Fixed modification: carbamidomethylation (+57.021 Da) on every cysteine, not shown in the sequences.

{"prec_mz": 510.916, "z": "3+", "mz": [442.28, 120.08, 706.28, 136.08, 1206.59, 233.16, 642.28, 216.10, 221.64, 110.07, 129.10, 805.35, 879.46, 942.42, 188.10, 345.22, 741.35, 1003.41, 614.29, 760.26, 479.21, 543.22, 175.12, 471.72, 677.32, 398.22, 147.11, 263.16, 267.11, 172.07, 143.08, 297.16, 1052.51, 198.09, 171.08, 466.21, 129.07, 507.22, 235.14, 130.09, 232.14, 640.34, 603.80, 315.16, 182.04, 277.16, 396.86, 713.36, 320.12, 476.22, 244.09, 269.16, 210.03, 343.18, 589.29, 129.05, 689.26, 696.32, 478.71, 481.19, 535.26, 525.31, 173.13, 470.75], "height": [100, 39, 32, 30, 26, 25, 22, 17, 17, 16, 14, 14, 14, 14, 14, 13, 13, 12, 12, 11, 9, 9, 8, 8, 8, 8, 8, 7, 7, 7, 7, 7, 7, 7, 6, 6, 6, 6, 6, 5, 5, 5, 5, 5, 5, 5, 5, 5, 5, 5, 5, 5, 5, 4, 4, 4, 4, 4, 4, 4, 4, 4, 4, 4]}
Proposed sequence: IFHESVNDM(ox)PLGR
Reliability: near certain
Molecular formula: C66H103N19O21S | Calculated monoisotopic mass: 1529.7297 Da | Matched intensity: 43% | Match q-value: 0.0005 | Observed mass: 1529.726 Da | Order not fixed by the main ion series: I1-H3, E4-S5, N7-D8
Assigned peaks: 110.07 -> immonium H, 120.08 -> immonium F, 175.12 -> y1, 221.64 -> y4^2+, 232.14 -> y2, 233.16 -> a2, 345.22 -> y3, 398.22 -> b3, 442.28 -> y4, 471.72 -> b8^2+, 525.31 -> y5-CH4SO, 614.29 -> b5, 640.34 -> y6-CH4SO, 713.36 -> b6, 942.42 -> b8, 1206.59 -> y11-CH4SO

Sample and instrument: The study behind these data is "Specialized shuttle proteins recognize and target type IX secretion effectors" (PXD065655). Sample organism: Flavobacterium johnsoniae. The sample: strain: CJ1827 (streptomycin-resistant derivative of ATCC 17061); material: cell lysate; medium: Casitone Yeast Extract (CYE); extract: anti-GFP co-immunoprecipitation after DSSO cross-linking. Proteins were proteolysed with trypsin. The instrument in this experiment was Q Exactive Plus. Fragment m/z values are singly charged equivalents where a charge could be assigned, and as recorded otherwise.